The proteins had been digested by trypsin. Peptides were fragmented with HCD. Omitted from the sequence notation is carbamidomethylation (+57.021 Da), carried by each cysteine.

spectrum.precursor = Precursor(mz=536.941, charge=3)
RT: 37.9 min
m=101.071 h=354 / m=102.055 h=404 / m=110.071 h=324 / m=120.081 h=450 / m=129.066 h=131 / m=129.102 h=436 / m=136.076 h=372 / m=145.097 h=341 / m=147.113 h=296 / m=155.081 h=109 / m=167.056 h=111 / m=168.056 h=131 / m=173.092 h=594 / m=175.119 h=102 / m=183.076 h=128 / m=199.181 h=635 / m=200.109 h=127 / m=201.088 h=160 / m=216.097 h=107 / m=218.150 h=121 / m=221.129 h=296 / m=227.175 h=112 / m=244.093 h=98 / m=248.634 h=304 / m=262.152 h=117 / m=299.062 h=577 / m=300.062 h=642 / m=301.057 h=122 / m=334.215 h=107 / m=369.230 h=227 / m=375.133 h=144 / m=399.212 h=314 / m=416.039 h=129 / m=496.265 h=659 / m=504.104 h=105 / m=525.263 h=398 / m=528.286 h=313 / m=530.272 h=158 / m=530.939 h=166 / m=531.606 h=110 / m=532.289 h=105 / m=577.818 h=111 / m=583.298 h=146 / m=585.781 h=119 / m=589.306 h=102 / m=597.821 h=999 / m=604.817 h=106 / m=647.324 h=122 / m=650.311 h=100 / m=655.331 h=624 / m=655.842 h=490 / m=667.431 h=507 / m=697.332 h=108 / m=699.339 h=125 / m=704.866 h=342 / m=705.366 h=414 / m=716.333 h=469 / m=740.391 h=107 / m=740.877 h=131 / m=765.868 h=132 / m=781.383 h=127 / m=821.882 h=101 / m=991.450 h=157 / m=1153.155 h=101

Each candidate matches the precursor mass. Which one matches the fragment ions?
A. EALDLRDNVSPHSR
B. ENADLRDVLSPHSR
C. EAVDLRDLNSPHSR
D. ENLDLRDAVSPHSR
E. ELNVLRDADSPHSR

Choice C (EAVDLRDLNSPHSR).

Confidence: very high
Fragment assignments:
- a1, 102.055
- imm. H, 110.071
- a2, 173.092
- y1, 175.119
- b2-H2O, 183.076
- y3²⁺, 200.109
- b2, 201.088
- y4²⁺, 248.634
- y2, 262.152
- y3, 399.212
- y4, 496.265
- p-H2O³⁺, 530.939
- y5, 583.298
- y10-NH3²⁺, 589.306
- y10²⁺, 597.821
- y11²⁺, 655.331
- y6, 697.332
- y12²⁺, 704.866
- y12²⁺ 13C, 705.366
- y13²⁺, 740.391
- b7-H2O, 781.383